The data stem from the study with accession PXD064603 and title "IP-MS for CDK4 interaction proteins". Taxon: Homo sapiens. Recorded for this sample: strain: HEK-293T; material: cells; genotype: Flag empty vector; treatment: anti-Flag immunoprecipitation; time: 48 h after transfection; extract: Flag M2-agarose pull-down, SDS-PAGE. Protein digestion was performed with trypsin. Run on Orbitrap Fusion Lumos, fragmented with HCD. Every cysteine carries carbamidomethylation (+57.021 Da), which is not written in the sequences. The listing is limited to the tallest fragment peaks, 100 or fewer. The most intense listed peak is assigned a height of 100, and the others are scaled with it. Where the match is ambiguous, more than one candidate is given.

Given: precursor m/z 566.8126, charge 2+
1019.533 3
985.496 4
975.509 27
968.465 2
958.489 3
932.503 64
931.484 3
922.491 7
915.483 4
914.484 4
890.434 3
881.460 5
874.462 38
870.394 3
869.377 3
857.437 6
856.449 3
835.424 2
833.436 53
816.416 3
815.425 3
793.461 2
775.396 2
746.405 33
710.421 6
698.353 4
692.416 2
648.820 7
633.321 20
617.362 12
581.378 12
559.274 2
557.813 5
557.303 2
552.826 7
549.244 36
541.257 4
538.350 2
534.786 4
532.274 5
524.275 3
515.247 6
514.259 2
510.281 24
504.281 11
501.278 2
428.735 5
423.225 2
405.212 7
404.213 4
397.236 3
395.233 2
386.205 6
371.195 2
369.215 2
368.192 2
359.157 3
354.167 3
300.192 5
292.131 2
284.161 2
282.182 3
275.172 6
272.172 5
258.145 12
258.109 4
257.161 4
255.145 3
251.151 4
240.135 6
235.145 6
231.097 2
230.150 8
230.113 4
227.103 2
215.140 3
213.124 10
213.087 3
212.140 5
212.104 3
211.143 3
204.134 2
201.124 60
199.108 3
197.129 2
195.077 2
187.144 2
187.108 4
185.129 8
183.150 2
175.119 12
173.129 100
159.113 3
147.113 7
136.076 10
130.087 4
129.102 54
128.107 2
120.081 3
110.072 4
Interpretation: TVVSLTQEQK
Match confidence: near certain
Other candidates: n/a
Formula: C48H85N13O18
Mass error: -2.6 ppm
Share of listed intensity explained: 55%
Cleavages seen: 8 of 9
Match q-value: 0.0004
Protein: ATP-dependent translocase ABCB1 (ABCB1, P08183)
Protein positions: 906-915
Protein's organism: Homo sapiens
Observed mass: 1131.611 Da
Ion assignments:
147.113 y1+
275.172 y2+
404.213 y3+
532.274 y4+
633.321 y5+
746.405 y6+
833.436 y7+
932.503 y8+
201.124 b2+
300.192 b3+
129.102 y1-H2O+
130.087 y1-NH3+
257.161 y2-H2O+
258.145 y2-NH3+
386.205 y3-H2O+
514.259 y4-H2O+
515.247 y4-NH3+
815.425 y7-H2O+
816.416 y7-NH3+
915.483 y8-NH3+
282.182 b3-H2O+
369.215 b4-H2O+
173.129 a2+
557.813 precursor-H2O++
159.113 internal-VS-CO
187.108 internal-VS
187.144 internal-LT-CO
197.129 internal-LT-H2O
212.104 internal-TQ-H2O
215.140 internal-LT
230.113 internal-TQ
258.109 internal-QE
359.157 internal-TQE